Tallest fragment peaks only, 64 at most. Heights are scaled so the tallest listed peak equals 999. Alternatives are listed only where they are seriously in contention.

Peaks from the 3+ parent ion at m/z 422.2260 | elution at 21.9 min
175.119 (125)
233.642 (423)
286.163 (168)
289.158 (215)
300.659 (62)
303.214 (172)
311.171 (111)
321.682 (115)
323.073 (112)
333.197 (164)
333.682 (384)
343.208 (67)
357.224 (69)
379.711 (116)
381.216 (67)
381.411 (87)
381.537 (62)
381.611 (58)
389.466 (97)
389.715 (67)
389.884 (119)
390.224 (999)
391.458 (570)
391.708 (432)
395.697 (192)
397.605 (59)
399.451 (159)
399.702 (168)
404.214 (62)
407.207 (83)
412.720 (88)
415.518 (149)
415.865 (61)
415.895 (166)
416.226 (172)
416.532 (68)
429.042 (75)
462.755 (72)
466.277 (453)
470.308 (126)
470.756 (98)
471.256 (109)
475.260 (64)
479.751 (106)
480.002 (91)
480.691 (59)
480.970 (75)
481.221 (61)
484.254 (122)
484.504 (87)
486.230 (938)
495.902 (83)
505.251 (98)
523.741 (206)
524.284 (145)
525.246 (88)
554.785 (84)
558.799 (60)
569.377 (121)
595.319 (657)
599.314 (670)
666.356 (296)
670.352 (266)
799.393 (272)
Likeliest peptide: VRDDIAEYKR (99%)
Molecular formula: C54H89N17O18; Error: -0.8 ppm; Bonds covered: 7 of 9; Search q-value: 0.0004; Protein: Bystin (Bysl, O54825); Protein positions: 257-266; Precursor neutral mass: 1263.656 Da; Residues the ladder does not order: V1-R2
Fragment assignments: 175.119 [y1], 303.214 [y2], 466.277 [y3], 233.642 [y3^2+], 595.319 [y4], 666.356 [y5], 333.682 [y5^2+], 390.224 [y6^2+], 505.251 [y8^2+], 486.230 [b4], 599.314 [b5], 670.352 [b6], 799.393 [b7], 289.158 [y4-18^2+], 381.216 [y6-18^2+], 343.208 [a3], 416.226 [precursor-18^3+]

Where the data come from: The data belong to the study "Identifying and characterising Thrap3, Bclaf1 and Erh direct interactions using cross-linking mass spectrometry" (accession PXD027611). The sample was taken from Mus musculus. Recorded for this sample: strain: mouse embryonic stem cells; material: nuclear extract; treatment: DSSO cross-linking; extract: anti-ARID1A immunoprecipitation, high-pH reversed-phase fractionated. Protease for the digest: trypsin. Instrument: Orbitrap Fusion Lumos (fragmentation by CID).